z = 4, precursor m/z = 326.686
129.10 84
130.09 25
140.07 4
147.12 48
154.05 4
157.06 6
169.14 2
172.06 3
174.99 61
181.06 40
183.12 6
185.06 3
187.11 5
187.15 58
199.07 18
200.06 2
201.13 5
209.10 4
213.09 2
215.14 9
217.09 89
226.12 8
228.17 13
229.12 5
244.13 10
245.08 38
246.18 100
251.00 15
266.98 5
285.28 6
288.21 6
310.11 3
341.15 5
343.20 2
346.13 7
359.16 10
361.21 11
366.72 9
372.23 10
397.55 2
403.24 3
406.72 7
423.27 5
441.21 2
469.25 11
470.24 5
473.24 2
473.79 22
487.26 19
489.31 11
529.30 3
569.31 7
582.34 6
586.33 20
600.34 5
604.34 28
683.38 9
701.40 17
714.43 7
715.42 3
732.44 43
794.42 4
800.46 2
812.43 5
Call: LDETIKDKDVK
Chance of being right: 99%
Molecular formula: C56H98N14O21; Share of listed intensity explained: 50%; Bonds covered: 10 of 10; Protein match: N-alpha-acetyltransferase 16, NatA auxiliary subunit (NAA16, Q6N069); Position in protein: 789-799; Protein's organism: Homo sapiens; Precursor neutral mass: 1302.715 Da; Order not shown by the fragments: none
Interpreted peaks: y(1) = 147.12, y(2) = 246.18, y(3) = 361.21, y(4) = 489.31, y(5) = 604.34, y(6) = 732.44, y(6) 2+ = 366.72, y(7) 2+ = 423.27, y(8) 2+ = 473.79, y(10) 3+ = 397.55, b(2) = 229.12, y(1)-H2O = 129.10, y(1)-NH3 = 130.09, y(2)-H2O = 228.17, y(3)-H2O = 343.20, y(5)-H2O = 586.33, y(6)-H2O = 714.43, y(6)-NH3 = 715.42, y(9)-H2O 2+ = 529.30, b(4)-H2O = 441.21, a(2) = 201.13, int. DET = 346.13, int. DKD = 359.16, int. KDK = 372.23, int. KDKD = 487.26

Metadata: The sample was sourced from Homo sapiens. Proteins were cut into peptides with trypsin. Fragmentation by HCD.